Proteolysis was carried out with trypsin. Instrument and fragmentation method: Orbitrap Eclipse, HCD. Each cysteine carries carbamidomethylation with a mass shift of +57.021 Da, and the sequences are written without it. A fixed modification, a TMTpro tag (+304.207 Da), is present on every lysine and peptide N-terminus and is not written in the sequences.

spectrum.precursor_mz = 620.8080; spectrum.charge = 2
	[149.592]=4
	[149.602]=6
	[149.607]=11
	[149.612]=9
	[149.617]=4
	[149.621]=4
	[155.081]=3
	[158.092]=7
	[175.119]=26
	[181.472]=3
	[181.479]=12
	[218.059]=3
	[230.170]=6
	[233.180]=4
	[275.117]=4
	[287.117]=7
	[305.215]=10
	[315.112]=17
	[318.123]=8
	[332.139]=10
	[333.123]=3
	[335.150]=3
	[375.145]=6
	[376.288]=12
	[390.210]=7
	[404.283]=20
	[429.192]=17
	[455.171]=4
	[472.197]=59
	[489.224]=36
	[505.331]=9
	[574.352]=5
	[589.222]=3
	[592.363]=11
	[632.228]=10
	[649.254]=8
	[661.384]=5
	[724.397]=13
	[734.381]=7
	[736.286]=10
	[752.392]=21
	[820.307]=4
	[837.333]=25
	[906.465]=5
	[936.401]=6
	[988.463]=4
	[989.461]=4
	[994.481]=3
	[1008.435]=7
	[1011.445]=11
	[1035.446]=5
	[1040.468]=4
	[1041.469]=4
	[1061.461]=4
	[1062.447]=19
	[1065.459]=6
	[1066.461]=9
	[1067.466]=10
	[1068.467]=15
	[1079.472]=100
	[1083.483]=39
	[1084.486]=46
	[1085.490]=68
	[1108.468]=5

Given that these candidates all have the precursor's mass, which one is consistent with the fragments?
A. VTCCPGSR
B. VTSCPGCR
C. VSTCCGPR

Choice B (VTSCPGCR). The number of matched b and y ions is 5 for A, 11 for B and 7 for C.

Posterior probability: 99%
Annotated peaks: 175.119 (y1), 335.150 (y2), 489.224 (y4), 649.254 (y5), 736.286 (y6), 837.333 (y7), 404.283 (b1), 505.331 (b2), 592.363 (b3), 752.392 (b4), 906.465 (b6), 158.092 (y1-17), 318.123 (y2-17), 375.145 (y3-17), 472.197 (y4-17), 632.228 (y5-17), 820.307 (y7-17), 574.352 (b3-18), 734.381 (b4-18), 376.288 (a1), 724.397 (a4), 315.112 (CPG internal), 305.215 (intact tag)